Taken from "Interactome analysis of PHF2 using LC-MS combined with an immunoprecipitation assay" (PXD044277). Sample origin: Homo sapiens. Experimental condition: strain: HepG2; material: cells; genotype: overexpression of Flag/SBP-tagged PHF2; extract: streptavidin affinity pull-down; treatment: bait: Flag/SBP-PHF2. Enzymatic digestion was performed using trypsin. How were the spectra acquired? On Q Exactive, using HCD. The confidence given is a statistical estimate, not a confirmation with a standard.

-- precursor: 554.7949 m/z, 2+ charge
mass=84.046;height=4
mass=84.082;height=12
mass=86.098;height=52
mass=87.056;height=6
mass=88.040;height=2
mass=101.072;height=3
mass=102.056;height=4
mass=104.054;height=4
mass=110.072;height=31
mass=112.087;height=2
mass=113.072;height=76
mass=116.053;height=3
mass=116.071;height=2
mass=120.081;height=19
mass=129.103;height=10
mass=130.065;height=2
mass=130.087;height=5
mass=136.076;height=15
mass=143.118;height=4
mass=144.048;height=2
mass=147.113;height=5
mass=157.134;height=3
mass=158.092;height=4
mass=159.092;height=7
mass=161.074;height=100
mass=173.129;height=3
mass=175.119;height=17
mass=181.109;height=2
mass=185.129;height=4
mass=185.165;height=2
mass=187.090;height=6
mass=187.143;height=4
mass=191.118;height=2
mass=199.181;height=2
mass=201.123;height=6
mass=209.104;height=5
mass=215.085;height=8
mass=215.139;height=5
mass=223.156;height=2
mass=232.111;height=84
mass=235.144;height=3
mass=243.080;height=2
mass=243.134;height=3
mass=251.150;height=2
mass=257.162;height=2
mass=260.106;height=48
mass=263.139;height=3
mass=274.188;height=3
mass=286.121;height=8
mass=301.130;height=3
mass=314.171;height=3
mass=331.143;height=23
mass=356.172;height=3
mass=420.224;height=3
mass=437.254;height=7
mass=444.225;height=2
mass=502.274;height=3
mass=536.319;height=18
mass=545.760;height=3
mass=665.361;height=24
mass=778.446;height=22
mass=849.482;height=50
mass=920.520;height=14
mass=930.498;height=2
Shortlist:
  [+57.0215]-MAALEVYVR	80%
  M[+57.0215]AALEVYVR	5%
The peaks do not settle the modification site.
Protein: Acetyl-CoA carboxylase 1 (ACACA, Q13085); Residues: 1147-1155; Species: Homo sapiens; Precursor neutral mass: 1107.575 Da
Ion assignments, taking the likeliest candidate:
- y1+, 175.119
- y2+, 274.188
- y3+, 437.254
- y4+, 536.319
- y5+, 665.361
- y6+, 778.446
- y7+, 849.482
- y8+, 920.520
- b2+, 260.106
- b3+, 331.143
- b4+, 444.225
- y1-NH3+, 158.092
- y2-NH3+, 257.162
- y3-NH3+, 420.224
- a1+, 161.074
- a2+, 232.111
- internal AL-CO, 157.134
- internal AL, 185.129
- internal LE-CO, 215.139
- internal VY-CO, 235.144
- internal LE, 243.134
- internal VY, 263.139
- internal ALE, 314.171
- imm(E-H2O), 84.046
- imm(L/I), 86.098
- imm(E), 102.056
- imm(M), 104.054
- imm(R-NH3), 112.087
- imm(Y), 136.076